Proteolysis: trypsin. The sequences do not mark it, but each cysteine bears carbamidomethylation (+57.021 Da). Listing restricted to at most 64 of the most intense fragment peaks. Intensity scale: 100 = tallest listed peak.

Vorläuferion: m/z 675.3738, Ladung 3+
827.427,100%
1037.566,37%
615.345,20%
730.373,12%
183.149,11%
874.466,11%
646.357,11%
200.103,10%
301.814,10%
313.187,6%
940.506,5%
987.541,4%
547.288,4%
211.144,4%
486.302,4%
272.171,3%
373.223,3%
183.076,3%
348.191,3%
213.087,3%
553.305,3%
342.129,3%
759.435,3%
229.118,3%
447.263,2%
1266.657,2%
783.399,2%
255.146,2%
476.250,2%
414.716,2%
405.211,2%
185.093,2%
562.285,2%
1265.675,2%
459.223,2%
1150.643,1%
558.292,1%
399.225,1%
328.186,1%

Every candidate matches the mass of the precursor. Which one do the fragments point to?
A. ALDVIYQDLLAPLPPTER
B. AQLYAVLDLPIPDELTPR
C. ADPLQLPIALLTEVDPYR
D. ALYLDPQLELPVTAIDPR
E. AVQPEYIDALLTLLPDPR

B = AQLYAVLDLPIPDELTPR. Counting the matched b and y ions gives 2 for A, 18 for B, 1 for C, 2 for D and 1 for E.

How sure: 0.99
Explained peaks:
ion	m/z
y2	272.171
y3	373.223
y4	486.302
y5	615.345
y6	730.373
y7	827.427
y8	940.506
y9	1037.566
y10	1150.643
y11	1265.675
b2	200.103
b3	313.187
b4	476.250
b5	547.288
b6	646.357
b7	759.435
b8	874.466
b9	987.541
y2-NH3	255.146
y7-H2O²⁺	405.211
b2-NH3	183.076
b4-NH3	459.223
int. LP-CO	183.149
int. PD-CO	185.093
int. LP	211.144
int. PD	213.087
int. LD	229.118
int. VLD	328.186
int. PDE	342.129
int. LYA	348.191
int. AVLD	399.225
int. LYAV	447.263